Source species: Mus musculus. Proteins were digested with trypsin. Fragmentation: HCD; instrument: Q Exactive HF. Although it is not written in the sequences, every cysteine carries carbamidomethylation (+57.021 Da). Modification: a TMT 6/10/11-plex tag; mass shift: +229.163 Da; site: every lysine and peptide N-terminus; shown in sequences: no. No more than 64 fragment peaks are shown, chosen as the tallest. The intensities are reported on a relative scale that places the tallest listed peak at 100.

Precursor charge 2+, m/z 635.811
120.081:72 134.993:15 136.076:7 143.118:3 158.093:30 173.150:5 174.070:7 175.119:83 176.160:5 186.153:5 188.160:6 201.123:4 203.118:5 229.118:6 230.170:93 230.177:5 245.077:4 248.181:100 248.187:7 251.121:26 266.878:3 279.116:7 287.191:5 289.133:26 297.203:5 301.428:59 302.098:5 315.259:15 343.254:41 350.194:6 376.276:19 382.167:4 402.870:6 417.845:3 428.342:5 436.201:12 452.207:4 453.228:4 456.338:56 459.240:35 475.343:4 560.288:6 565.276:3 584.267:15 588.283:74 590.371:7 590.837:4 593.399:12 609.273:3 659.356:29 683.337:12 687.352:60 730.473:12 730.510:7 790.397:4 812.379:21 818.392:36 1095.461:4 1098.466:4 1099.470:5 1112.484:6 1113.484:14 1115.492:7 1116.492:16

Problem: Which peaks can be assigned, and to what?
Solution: immonium F (120.08), y_1-NH3 (158.09), y_1 (175.12), internal-EV-CO (201.12), internal-EV (229.12), tag ion (230.17), internal-DE (245.08), internal-MF-CO (251.12), internal-MF (279.12), b_1 (287.19), y_2-NH3 (289.13), internal-GDE (302.10), y_3-NH3 (436.20), y_3 (453.23), b_3 (459.24), a_4 (560.29), y_4 (584.27), b_4 (588.28), a_5 (659.36), y_5 (683.34), b_5 (687.35), a_6 (790.40), y_6 (812.38), b_6 (818.39)

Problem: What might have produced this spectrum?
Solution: GGDEVMFMR
Confidence in the match: 0.99

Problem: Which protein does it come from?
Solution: Translocation protein SEC63 homolog (Sec63, Q8VHE0), residues 136 to 144.